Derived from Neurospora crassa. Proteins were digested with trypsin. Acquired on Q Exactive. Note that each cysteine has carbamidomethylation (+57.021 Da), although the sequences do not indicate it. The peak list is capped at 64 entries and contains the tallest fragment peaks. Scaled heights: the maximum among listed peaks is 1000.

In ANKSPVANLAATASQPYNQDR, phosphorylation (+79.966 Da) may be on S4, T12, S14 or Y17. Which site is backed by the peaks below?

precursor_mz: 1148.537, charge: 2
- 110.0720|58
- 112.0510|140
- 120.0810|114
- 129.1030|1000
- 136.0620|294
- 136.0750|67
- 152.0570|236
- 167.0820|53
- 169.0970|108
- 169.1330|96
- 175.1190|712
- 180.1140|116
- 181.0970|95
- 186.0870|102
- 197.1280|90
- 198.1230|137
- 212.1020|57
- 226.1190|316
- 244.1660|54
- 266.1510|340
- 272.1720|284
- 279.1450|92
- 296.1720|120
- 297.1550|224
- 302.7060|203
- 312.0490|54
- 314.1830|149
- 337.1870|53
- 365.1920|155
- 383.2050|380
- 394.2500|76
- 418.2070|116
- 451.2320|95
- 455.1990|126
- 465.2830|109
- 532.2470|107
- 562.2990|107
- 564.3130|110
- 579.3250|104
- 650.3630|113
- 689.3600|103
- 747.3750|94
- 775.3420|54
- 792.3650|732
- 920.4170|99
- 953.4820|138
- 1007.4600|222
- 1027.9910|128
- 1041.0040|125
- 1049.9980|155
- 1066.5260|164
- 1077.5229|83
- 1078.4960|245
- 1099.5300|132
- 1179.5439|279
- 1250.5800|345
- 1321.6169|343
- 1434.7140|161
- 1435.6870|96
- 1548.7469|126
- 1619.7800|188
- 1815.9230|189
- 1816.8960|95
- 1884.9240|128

So it is S4: ANKS[+79.9663]PVANLAATASQPYNQDR. The modification must be on S4, not on T12, to fit y10 at 1179.5439, y11 at 1250.5800 and y12 at 1321.6169. The ions y10 at 1179.5439, y11 at 1250.5800 and y12 at 1321.6169 fit S4 and not S14. For y6 at 792.3650, y11 at 1250.5800 and y12 at 1321.6169, S4 gives a match and placement on Y17 gives none.

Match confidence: 99%
Interpreted peaks: 175.1190: y1, 418.2070: y3, 532.2470: y4, 792.3650: y6, 920.4170: y7, 1007.4600: y8, 1078.4960: y9, 1179.5439: y10, 1250.5800: y11, 1321.6169: y12, 1434.7140: y13, 1548.7469: y14, 1619.7800: y15, 1815.9230: y17, 186.0870: b2, 314.1830: b3, 775.3420: y6-NH3, 1884.9240: y18-H3PO4, 296.1720: b3-H2O, 297.1550: b3-NH3, 383.2050: b4-H3PO4, 579.3250: b6-H3PO4, 650.3630: b7-H3PO4, 169.1330: internal-PV-CO, 197.1280: internal-PV, 198.1230: internal-QP-CO, 226.1190: internal-QP, 136.0750: Y immonium